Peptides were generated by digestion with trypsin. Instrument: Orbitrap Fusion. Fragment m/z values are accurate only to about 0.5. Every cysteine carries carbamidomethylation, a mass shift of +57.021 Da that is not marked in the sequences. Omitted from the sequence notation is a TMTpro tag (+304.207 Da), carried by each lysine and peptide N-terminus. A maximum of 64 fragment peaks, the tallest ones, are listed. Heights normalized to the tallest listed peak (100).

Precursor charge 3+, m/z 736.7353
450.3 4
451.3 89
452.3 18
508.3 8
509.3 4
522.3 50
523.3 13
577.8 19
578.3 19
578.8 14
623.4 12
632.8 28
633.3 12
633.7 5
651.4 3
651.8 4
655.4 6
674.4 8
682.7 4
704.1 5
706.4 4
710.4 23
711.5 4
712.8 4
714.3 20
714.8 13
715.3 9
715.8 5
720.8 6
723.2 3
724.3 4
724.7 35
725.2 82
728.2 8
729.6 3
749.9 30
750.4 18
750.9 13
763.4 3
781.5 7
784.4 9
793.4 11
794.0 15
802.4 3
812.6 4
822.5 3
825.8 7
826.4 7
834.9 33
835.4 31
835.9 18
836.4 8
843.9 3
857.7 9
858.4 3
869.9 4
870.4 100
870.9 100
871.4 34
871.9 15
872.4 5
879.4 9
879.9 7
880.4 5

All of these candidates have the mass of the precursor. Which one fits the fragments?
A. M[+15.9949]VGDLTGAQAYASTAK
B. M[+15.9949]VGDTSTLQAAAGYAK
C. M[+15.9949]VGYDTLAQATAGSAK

Answer: A, M[+15.9949]VGDLTGAQAYASTAK.

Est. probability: 99%
Interpreted peaks: {"451.3": "y1+", "522.3": "y2+", "623.4": "y3+", "632.8": "b10++", "710.4": "y4+", "711.5": "y4+ isotope", "714.3": "b11++", "749.9": "b12++", "781.5": "y5+", "784.4": "b13-H2O++", "793.4": "b13++", "834.9": "b14-H2O++", "879.4": "b15++ or y15++"}